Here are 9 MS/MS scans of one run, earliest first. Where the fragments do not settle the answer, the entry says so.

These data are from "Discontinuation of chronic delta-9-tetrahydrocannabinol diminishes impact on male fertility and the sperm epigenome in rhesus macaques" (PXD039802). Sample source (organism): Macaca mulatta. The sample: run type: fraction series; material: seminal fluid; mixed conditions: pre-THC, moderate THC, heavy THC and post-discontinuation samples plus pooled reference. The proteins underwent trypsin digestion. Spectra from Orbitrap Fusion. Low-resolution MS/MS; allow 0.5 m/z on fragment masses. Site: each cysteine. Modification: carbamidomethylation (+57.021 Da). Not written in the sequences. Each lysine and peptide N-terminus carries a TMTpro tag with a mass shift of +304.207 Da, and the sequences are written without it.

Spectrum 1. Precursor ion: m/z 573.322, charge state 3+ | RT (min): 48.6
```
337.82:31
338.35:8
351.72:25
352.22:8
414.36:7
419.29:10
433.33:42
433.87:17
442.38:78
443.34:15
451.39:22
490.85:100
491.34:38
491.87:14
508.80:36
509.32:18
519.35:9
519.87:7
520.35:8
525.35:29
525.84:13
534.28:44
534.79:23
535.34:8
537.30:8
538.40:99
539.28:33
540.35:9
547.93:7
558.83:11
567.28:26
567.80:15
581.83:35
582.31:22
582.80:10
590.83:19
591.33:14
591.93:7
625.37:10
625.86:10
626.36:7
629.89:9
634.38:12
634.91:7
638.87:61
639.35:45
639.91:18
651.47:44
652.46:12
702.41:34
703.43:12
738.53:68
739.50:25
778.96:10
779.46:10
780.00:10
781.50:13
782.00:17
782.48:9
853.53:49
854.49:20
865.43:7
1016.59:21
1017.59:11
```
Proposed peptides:
* HPYYN(deam)SISK (99%)
Elemental formula: C67[13C]14H122N14[15N]4O22
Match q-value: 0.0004
Neutral mass: 1716.944 Da
Peak annotations: [(351.72, "b3++"), (414.36, "a1"), (433.33, "b4++ or y1-H2O"), (442.38, "b1"), (443.34, "b1 iso1"), (451.39, "y1"), (490.85, "b5++"), (508.80, "y6++"), (525.35, "b6-H2O++"), (534.28, "b6++"), (538.40, "y2"), (625.37, "b8-H2O++"), (638.87, "y8++"), (651.47, "y3"), (652.46, "y3 iso1"), (702.41, "b3"), (703.43, "b3 iso1"), (738.53, "y4"), (739.50, "y4 iso1"), (853.53, "y5"), (854.49, "y5 iso1"), (865.43, "b4"), (1016.59, "y6"), (1017.59, "y6 iso1")]

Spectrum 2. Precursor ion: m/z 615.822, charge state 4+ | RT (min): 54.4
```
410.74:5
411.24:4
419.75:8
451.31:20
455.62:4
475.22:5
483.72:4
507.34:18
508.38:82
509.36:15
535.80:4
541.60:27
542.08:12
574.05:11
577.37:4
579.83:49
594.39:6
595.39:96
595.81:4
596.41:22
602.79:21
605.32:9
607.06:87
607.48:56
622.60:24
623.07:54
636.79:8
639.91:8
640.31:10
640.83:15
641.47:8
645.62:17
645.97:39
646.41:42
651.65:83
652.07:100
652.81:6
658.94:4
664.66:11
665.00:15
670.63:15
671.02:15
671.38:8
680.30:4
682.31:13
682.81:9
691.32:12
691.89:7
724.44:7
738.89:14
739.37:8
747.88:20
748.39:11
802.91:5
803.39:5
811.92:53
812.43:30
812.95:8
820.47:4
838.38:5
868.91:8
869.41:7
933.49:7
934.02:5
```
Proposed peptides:
* SDHHNWQATLQNESGK (99%)
Elemental formula: C93[13C]14H164N28[15N]4O34
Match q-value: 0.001
Neutral mass: 2459.259 Da
Peak annotations: [(451.31, "y1"), (507.34, "b2"), (508.38, "y2"), (509.36, "y2 iso1"), (541.60, "b6++ or b11+++"), (577.37, "y3-H2O"), (579.83, "b12+++"), (595.39, "y3"), (605.32, "b7++"), (623.07, "b13+++"), (640.83, "b8++"), (652.07, "y14+++ or b14+++"), (691.32, "b9++"), (724.44, "y4"), (738.89, "b10-H2O++"), (747.88, "b10++"), (811.92, "b11++"), (820.47, "y5-H2O"), (838.38, "y5"), (868.91, "b12++"), (933.49, "b13++")]

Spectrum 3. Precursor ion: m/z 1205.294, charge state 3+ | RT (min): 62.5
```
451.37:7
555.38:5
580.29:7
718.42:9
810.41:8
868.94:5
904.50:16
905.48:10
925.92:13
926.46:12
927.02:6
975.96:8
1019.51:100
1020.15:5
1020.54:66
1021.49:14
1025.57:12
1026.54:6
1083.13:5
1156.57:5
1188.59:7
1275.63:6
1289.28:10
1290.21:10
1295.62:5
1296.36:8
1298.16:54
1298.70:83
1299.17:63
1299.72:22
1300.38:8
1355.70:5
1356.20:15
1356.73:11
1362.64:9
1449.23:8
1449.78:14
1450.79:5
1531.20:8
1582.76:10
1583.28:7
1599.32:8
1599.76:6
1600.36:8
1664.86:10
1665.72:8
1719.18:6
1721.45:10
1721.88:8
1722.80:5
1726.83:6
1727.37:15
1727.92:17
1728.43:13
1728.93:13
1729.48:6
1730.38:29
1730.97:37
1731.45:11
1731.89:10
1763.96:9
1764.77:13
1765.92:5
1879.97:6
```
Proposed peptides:
* LHYGEN(deam)GVQKDVSQSSSYSQTEEK (90%)
Elemental formula: C137[13C]21H248N34[15N]6O55
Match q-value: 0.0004
Neutral mass: 3612.860 Da
Peak annotations: [(451.37, "y1"), (555.38, "b2"), (580.29, "y2"), (718.42, "b3"), (810.41, "y4"), (904.50, "b5"), (905.48, "b5 iso1"), (925.92, "b11++"), (975.96, "b12++"), (1019.51, "b6"), (1025.57, "y6"), (1026.54, "y6 iso1"), (1083.13, "b14++"), (1188.59, "y7"), (1275.63, "y8"), (1289.28, "y18-H2O++"), (1298.16, "y18++"), (1355.70, "y19++"), (1362.64, "y9"), (1449.78, "y10"), (1450.79, "y10 iso1"), (1582.76, "b23++"), (1664.86, "y12"), (1665.72, "y12 iso1"), (1763.96, "y13")]

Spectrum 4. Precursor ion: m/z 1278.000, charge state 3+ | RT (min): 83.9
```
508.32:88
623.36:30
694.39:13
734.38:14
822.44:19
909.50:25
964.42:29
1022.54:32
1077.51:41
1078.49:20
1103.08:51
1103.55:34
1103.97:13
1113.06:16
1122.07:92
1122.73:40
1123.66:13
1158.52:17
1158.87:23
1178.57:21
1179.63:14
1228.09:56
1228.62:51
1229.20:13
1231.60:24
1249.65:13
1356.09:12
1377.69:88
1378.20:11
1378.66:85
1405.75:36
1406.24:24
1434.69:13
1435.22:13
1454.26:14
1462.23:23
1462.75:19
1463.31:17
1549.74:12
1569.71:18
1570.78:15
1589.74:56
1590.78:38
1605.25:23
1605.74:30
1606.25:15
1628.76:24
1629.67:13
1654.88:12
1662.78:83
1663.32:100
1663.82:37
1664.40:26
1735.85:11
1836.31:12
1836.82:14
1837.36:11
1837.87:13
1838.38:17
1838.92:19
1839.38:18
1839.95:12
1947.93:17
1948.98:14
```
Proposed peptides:
* NWETEITAQPDGGKTENCAVLSGAAN(deam)GK (99%)
Elemental formula: C145[13C]21H266N38[15N]6O56S
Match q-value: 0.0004
Neutral mass: 3830.978 Da
Peak annotations: [(508.32, "y2"), (623.36, "y3"), (694.39, "y4"), (734.38, "b3"), (822.44, "y6"), (909.50, "y7"), (964.42, "b5"), (1022.54, "y8"), (1077.51, "b6"), (1078.49, "b6 iso1"), (1113.06, "y17-H2O++"), (1122.07, "y17++"), (1178.57, "b7"), (1228.09, "y19++"), (1231.60, "b8-H2O or b17-H2O++"), (1249.65, "b8"), (1356.09, "b19++"), (1377.69, "b9"), (1378.20, "y22++"), (1405.75, "b20++"), (1434.69, "y23++"), (1462.23, "b21++"), (1549.74, "y25++"), (1569.71, "b24++"), (1589.74, "b11"), (1590.78, "b11 iso1"), (1605.25, "b25++ or y26-H2O++"), (1628.76, "b12-H2O"), (1629.67, "b12-H2O iso1"), (1663.32, "b26++")]

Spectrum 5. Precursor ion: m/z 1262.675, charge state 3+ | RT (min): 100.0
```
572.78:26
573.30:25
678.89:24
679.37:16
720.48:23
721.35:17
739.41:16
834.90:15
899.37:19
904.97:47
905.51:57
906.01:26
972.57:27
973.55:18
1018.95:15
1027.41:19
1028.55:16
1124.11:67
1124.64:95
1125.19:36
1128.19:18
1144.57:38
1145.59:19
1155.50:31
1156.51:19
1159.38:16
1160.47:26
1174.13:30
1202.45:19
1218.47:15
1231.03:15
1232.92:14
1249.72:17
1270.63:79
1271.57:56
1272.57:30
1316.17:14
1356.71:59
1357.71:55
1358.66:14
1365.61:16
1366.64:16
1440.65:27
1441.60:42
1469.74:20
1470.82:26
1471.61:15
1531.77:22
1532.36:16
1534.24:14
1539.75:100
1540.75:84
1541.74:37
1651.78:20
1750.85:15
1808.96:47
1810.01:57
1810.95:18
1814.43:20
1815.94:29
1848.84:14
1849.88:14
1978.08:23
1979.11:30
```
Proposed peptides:
* YASICQQN(deam)GIVPIVEPEILPDGDHDLKR (85%)
* something else (15%)
Elemental formula: C155[13C]14H271N39[15N]4O52S
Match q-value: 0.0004
Neutral mass: 3785.003 Da
Peak annotations: [(572.78, "y7++"), (678.89, "y9++"), (720.48, "y3"), (739.41, "b4"), (899.37, "b5"), (904.97, "y13++"), (972.57, "y5"), (973.55, "y5 iso1"), (1018.95, "y15++"), (1027.41, "b6"), (1124.11, "y17++"), (1144.57, "y7"), (1145.59, "y7 iso1"), (1155.50, "b7"), (1156.51, "b7 iso1"), (1159.38, "b18++"), (1174.13, "y18++"), (1249.72, "y20-H2O++"), (1270.63, "b8"), (1271.57, "b8 iso1"), (1316.17, "y21++"), (1356.71, "y9"), (1357.71, "y9 iso1"), (1440.65, "b10"), (1469.74, "y10"), (1534.24, "b25++"), (1539.75, "b11"), (1540.75, "b11 iso1"), (1808.96, "y13"), (1810.01, "y13 iso1"), (1848.84, "b14"), (1849.88, "b14 iso1"), (1978.08, "b15"), (1979.11, "b15 iso1")]

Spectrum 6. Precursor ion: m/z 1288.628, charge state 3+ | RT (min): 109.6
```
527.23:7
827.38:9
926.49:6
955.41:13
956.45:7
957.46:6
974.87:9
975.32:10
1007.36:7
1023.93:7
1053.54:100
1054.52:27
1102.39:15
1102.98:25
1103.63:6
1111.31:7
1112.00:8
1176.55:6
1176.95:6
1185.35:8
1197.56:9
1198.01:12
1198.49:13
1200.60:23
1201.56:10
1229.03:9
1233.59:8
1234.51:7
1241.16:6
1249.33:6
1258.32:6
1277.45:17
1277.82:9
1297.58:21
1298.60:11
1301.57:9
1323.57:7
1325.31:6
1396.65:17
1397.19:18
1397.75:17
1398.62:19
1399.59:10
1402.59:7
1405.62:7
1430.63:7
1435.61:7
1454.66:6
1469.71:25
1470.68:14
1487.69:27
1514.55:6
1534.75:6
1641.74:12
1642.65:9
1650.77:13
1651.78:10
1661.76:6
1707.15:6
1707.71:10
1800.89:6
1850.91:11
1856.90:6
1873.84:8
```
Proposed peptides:
* DFM(ox)IQGGDITAGDGTGGVSIYGETFPDENFK selected as M+1 (90%)
Elemental formula: C158[13C]14H258N36[15N]4O58S
Neutral mass: 3862.862 Da (M+1 peak)
Peak annotations: [(527.23, "y6++"), (827.38, "b4"), (955.41, "b5"), (1053.54, "y6"), (1054.52, "y6 iso1"), (1102.98, "y18-NH3++ or y18-H2O++"), (1112.00, "y18++"), (1198.01, "y20++"), (1200.60, "y7"), (1201.56, "y7 iso1"), (1233.59, "y21++"), (1297.58, "b9"), (1298.60, "b9 iso1"), (1301.57, "y8"), (1396.65, "b25-H2O++"), (1398.62, "b10"), (1399.59, "b10 iso1"), (1405.62, "b25++"), (1430.63, "y9"), (1469.71, "b11"), (1487.69, "y10"), (1641.74, "b13"), (1642.65, "b13 iso1"), (1650.77, "y11"), (1651.78, "y11 iso1"), (1850.91, "y13"), (1856.90, "b16")]

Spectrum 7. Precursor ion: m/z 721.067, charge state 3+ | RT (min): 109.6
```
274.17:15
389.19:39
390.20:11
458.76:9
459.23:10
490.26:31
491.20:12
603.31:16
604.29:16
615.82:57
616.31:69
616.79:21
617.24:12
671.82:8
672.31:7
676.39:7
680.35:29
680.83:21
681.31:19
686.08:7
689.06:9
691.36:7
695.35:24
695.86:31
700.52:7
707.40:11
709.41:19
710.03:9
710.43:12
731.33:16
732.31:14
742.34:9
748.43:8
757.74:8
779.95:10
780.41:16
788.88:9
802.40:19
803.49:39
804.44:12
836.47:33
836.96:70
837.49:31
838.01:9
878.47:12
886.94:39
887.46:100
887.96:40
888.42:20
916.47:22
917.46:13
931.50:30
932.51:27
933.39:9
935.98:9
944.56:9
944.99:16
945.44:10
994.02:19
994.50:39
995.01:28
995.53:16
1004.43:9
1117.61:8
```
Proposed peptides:
* IQEQISNLEAQITDVR (99%)
Elemental formula: C86[13C]7H158N24[15N]2O32
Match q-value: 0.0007
Neutral mass: 2160.179 Da
Peak annotations: [(274.17, "y2"), (389.19, "y3"), (390.20, "y3 iso1"), (490.26, "y4"), (491.20, "y4 iso1"), (603.31, "y5"), (616.31, "b8++"), (680.83, "b9++"), (731.33, "y6"), (780.41, "b11++"), (802.40, "y7"), (803.49, "b4"), (804.44, "b4 iso1"), (836.96, "b12++"), (887.46, "b13++"), (916.47, "b5"), (917.46, "b5 iso1"), (931.50, "y8"), (944.99, "b14++"), (994.50, "b15++"), (1117.61, "b7")]

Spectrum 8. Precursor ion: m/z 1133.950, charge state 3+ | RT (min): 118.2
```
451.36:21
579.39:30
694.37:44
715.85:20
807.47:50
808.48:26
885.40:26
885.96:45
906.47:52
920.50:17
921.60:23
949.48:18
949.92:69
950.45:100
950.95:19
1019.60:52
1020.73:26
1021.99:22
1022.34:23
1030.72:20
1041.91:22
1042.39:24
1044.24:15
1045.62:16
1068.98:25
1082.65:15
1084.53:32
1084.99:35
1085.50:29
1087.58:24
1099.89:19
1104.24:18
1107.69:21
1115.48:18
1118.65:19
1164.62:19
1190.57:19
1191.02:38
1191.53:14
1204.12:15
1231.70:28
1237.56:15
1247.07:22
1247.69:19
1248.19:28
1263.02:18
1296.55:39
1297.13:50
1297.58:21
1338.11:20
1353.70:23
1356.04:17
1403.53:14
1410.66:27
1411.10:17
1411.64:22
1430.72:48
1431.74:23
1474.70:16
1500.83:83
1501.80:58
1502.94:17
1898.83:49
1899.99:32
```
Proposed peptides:
* ILFHGEGDQ(deam)EPELEPGDVIIVLDQK (40%)
* ILFHGEGDQEPELEPGDVIIVLDQK selected as M+1 (25%)
* something else (35%)
The 1 Da shift has two readings: isotope or deamidation.
Neutral mass: 3398.828 Da
Peak annotations (best match): [(451.36, "y1"), (579.39, "y2"), (694.37, "y3"), (807.47, "y4"), (808.48, "y4 iso1"), (885.96, "b13++"), (906.47, "y5"), (950.45, "b14++"), (1019.60, "y6"), (1020.73, "y6 iso1"), (1084.99, "b17++"), (1191.02, "b19++"), (1231.70, "y8"), (1247.69, "b20++"), (1297.13, "b21++"), (1353.70, "b22++"), (1411.10, "b23++"), (1500.83, "y11"), (1501.80, "y11 iso1")]

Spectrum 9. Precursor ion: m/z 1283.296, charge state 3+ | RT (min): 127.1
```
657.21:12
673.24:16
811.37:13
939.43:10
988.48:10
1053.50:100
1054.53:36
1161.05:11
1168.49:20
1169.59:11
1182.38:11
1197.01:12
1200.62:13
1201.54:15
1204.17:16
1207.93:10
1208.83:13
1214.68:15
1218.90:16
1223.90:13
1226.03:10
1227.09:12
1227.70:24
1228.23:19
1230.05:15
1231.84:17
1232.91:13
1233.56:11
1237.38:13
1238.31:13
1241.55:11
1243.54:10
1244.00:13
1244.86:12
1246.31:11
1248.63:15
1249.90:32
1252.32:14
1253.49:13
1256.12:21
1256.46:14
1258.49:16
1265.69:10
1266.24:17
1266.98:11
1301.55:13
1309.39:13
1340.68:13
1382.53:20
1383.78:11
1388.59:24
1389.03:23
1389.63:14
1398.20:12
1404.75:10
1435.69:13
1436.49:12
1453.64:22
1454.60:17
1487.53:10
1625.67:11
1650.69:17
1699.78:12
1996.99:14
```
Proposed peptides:
* DFMIQGGDITAGDGTGGVSIYGETFPDENFK selected as M+1 (40%)
* DFMIQ(deam)GGDITAGDGTGGVSIYGETFPDENFK (20%)
* something else (40%)
Neutral mass: 3846.866 Da (M+1 peak)
Peak annotations (best match): [(811.37, "b4"), (939.43, "b5"), (1053.50, "y6 or b7"), (1168.49, "b8"), (1169.59, "b8 iso1"), (1200.62, "y7"), (1233.56, "y21++"), (1301.55, "y8"), (1382.53, "b10"), (1388.59, "b25-H2O++ or y24-H2O++"), (1435.69, "b11-H2O"), (1453.64, "b11"), (1487.53, "y10"), (1625.67, "b13"), (1650.69, "y11"), (1996.99, "b18")]